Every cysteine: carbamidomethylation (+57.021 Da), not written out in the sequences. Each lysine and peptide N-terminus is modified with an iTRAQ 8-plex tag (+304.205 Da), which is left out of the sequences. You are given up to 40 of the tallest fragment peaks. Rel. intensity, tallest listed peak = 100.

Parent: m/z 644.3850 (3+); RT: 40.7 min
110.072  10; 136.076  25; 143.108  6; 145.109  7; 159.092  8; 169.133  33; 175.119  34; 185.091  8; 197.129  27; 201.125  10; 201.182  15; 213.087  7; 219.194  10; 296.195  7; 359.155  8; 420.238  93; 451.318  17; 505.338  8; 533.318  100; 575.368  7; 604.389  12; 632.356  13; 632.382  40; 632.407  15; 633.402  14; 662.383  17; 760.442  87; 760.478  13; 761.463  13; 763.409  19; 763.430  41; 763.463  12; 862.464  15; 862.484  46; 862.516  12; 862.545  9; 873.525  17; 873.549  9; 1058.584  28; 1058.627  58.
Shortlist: {"DLVQLPVVTSSTIVR": "high"}
Modifications: only the fixed ones; Molecular formula: C79[13C]7H151N22[15N]O26; Intensity explained: 66%; Bonds covered: 9 of 14; Species: Felis catus
Interpreted peaks:
b2	533.318
b1	420.238
b4	760.442
y10	1058.627
y8	862.484
y7	763.430
b3	632.382
y1	175.119
PV-CO internal	169.133
PV internal	197.129
y6	662.383
b5	873.525
a3	604.389
a2	505.338
PVV internal	296.195

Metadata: The sample was taken from Felis catus. Experimental condition: time: 7 days post-infection. The sample was digested using trypsin. The instrument used was TripleTOF 5600.